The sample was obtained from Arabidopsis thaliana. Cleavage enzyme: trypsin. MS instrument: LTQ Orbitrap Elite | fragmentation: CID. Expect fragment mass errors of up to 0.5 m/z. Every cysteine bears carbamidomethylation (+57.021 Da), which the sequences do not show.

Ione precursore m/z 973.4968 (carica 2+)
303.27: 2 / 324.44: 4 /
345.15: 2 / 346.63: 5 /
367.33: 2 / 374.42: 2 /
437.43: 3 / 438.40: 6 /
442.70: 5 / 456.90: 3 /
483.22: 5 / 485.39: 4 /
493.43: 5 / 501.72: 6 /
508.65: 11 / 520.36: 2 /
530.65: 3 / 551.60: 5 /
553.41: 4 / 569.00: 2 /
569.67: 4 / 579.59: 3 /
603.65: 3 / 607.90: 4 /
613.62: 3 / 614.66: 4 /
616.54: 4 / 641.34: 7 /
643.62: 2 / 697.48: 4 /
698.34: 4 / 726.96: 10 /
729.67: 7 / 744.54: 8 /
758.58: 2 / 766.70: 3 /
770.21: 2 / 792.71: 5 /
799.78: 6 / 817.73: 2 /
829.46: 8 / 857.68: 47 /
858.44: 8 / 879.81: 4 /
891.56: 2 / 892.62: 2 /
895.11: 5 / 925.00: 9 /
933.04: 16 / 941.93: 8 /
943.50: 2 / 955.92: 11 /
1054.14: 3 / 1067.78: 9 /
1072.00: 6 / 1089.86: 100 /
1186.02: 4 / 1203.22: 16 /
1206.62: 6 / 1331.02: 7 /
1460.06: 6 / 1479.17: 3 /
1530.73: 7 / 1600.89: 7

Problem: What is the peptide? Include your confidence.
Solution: {"ICAAAEQIPLSSLVM[+15.9949]GNR": "99%"}

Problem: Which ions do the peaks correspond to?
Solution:
493.43 → y4+
792.71 → y7+
879.81 → y8+
1089.86 → y10+
1331.02 → y12+
1460.06 → y13+
616.54 → b6+
744.54 → b7+
857.68 → b8+
1067.78 → b10+
1600.89 → b15+
829.46 → a8+

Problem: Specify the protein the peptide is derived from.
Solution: (thale cress) hypothetical protein (At3g17020, A0A384KJY5), residues 114 to 131.

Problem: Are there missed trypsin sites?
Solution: None were missed.

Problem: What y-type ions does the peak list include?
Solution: y4, y7, y8, y10, y12 and y13.